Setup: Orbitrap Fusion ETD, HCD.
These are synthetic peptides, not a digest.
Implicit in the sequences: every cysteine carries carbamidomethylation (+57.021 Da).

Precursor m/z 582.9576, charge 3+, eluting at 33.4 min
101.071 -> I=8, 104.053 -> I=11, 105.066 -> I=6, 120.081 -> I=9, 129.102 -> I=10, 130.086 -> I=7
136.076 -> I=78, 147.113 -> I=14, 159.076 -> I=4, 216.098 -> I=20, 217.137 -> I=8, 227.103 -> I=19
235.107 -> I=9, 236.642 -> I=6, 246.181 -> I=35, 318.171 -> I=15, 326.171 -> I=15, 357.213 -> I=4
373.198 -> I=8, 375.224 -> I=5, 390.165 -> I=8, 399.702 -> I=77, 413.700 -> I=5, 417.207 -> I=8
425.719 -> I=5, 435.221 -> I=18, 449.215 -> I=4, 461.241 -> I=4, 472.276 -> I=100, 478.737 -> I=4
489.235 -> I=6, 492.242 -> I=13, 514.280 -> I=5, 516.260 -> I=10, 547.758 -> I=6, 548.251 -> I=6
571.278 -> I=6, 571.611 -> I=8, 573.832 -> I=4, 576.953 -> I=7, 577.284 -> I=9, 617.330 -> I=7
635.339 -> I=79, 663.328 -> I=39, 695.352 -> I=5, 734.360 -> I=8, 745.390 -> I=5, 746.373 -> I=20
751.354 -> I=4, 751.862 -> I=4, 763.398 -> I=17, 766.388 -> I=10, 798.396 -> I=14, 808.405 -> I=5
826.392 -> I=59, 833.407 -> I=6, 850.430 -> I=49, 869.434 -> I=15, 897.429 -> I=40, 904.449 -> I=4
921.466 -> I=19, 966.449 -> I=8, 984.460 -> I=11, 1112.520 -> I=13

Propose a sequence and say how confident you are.
MLRDFYASQYPEVK [0.99]

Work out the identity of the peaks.
101.071 = Imm-Q | 104.053 = Imm-M | 120.081 = Imm-F | 129.102 = y1-18 | 130.086 = y1-17 | 136.076 = Imm-Y | 147.113 = y1 | 159.076 = int(AS) | 216.098 = int(SQ) | 217.137 = a2 | 227.103 = int(PE) | 235.107 = int(YA) | 236.642 = y4^2 | 246.181 = y2 | 318.171 = y5^2 | 326.171 = int(PEV) | 357.213 = y3-18 | 373.198 = y6-18^2 | 375.224 = y3 | 390.165 = int(YPE) | 413.700 = b6^2 | 417.207 = y7-17^2 | 425.719 = y7^2 | 449.215 = b7^2 | 461.241 = y8^2 | 472.276 = y4 | 489.235 = int(YPEV) | 516.260 = b4 | 547.758 = b9-18^2 | 548.251 = b9-17^2 | 576.953 = precursor-18^3 | 577.284 = precursor-17^3 | 617.330 = y5-18 | 635.339 = y5 | 663.328 = b5 | 745.390 = y6-18 | 746.373 = y6-17 | 751.862 = y12^2 | 763.398 = y6 | 798.396 = a6 | 808.405 = y13^2 | 826.392 = b6 | 833.407 = y7-17 | 850.430 = y7 | 869.434 = a7 | 897.429 = b7 | 904.449 = y8-17 | 921.466 = y8 | 966.449 = b8-18 | 984.460 = b8 | 1112.520 = b9

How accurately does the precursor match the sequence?
Against the calculated m/z of 582.9555, the error is +3.6 ppm.

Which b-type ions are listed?
b4, b5, b6, b7, b8 and b9.

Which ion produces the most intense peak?
What appears at m/z 472.276 is y4, namely the last 4 residues (PEVK), charge 1+.

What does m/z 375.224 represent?
The peak at m/z 375.224 is y3: the last 3 residues (EVK), charge 1+.